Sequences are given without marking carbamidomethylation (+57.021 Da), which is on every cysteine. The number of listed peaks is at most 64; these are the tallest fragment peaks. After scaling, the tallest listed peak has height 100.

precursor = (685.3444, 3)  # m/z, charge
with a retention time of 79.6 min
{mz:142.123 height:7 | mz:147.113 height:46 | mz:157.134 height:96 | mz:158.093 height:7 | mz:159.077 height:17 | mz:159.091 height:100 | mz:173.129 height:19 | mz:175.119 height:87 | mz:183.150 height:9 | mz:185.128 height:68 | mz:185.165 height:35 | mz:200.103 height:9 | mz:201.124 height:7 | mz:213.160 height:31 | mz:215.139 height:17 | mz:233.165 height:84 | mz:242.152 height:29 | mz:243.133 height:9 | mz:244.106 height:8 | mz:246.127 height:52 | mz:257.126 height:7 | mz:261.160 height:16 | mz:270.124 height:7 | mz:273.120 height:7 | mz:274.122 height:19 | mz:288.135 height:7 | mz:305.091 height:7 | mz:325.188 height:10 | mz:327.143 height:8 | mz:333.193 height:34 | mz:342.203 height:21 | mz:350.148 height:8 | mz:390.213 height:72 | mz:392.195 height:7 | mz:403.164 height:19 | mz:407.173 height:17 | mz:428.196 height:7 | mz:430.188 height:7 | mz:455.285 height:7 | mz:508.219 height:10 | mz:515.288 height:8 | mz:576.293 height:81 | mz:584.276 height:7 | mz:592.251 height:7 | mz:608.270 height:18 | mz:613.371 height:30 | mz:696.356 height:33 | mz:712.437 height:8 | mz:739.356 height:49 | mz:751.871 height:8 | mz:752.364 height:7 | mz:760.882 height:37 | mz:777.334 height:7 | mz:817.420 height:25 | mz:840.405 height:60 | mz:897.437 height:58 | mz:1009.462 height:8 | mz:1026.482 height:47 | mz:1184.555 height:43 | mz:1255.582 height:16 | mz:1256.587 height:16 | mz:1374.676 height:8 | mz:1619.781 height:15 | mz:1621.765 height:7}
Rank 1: no reliable match
Neutral mass: 2053.011 Da

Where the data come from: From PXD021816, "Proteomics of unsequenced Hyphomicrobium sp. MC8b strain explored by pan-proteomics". Sample source (organism): Hyphomicrobium sp. MC8b. Sample details: strain: MC8b; material: cells; medium: mineral minimal medium; time: exponential phase; genome: PRJEB40967. Digest: trypsin. The instrument used was Q Exactive HF.